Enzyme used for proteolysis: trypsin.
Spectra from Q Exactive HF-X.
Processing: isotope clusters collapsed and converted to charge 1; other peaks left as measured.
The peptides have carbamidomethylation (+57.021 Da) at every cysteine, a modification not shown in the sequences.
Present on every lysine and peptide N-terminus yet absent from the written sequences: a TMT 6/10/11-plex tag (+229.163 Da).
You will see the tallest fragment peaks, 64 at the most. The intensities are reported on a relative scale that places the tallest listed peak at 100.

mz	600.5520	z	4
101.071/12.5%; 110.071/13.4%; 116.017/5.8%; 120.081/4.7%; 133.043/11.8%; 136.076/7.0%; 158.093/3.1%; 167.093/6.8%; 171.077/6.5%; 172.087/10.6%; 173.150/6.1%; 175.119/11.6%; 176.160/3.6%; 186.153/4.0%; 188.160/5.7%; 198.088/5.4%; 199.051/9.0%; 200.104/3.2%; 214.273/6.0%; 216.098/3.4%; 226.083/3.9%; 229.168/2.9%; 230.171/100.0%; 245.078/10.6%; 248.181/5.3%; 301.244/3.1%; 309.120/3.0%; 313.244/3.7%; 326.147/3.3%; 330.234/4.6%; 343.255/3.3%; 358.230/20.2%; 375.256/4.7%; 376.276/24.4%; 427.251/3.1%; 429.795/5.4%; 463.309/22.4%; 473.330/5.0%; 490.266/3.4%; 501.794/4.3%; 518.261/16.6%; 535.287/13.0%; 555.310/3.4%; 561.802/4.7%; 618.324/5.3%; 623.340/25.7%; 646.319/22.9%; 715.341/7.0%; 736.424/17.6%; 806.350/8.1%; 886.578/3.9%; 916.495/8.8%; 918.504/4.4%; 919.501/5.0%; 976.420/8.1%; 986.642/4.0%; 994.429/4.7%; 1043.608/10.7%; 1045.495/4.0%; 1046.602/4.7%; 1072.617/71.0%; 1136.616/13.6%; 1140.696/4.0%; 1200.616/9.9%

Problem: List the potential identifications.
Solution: QCQCTSVGAQNTVICSK, confident

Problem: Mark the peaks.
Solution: 101.071 = imm Q; 133.043 = imm C(cam); 230.171 = intact tag; 330.234 = a1; 358.230 = b1; 376.276 = y1; 463.309 = y2; 490.266 = a2; 518.261 = b2; 618.324 = a3; 623.340 = y3; 646.319 = b3; 736.424 = y4; 806.350 = b4; 976.420 = b6-H2O; 994.429 = b6

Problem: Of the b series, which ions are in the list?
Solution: b1, b2, b3, b4 and b6.

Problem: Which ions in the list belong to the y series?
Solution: y1, y2, y3 and y4.

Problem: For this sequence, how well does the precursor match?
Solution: Since the calculated m/z is 600.5525, the error works out to -0.8 ppm.

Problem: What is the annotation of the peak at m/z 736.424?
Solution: m/z 736.424 corresponds to y4, i.e. the last 4 residues (ICSK), charge 1+.